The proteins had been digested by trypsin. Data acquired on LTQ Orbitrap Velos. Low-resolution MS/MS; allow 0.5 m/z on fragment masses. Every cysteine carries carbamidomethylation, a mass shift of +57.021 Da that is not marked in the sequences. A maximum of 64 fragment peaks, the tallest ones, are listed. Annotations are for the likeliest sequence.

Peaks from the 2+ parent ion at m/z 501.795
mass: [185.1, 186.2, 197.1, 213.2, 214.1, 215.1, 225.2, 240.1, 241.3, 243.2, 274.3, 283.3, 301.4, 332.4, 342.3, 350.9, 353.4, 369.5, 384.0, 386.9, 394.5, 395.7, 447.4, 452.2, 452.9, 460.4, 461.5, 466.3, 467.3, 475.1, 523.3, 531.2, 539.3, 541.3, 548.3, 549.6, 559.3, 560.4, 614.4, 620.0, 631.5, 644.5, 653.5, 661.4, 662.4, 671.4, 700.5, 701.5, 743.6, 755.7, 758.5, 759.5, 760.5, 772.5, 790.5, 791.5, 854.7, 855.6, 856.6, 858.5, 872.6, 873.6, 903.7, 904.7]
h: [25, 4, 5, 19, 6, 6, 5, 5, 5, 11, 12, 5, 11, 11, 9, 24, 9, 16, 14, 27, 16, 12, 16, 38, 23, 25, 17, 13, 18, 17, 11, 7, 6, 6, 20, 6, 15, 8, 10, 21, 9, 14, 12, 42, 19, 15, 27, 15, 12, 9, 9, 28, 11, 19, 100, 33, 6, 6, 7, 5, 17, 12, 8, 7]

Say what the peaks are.
332.4 y3 +GKK, 447.4 y4 +D, 548.3 y5 +T, 661.4 y6 +L, 790.5 y7 +E, 903.7 y8 +L, 452.2 y8^2+, 213.2 b2 +VL, 342.3 b3 +E, 671.4 b6 +LTD, 856.6 b8 +GK, 215.1 y4-18^2+, 772.5 y7-18, 700.5 a7, 662.4 y6 13C, 791.5 y7 13C

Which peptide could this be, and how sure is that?
VLELTDGKK
Match confidence: 99%

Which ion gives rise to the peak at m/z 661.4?
The peak at m/z 661.4 belongs to y6, i.e. the last 6 residues (LTDGKK), charge 1+.

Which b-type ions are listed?
b2, b3, b6 and b8.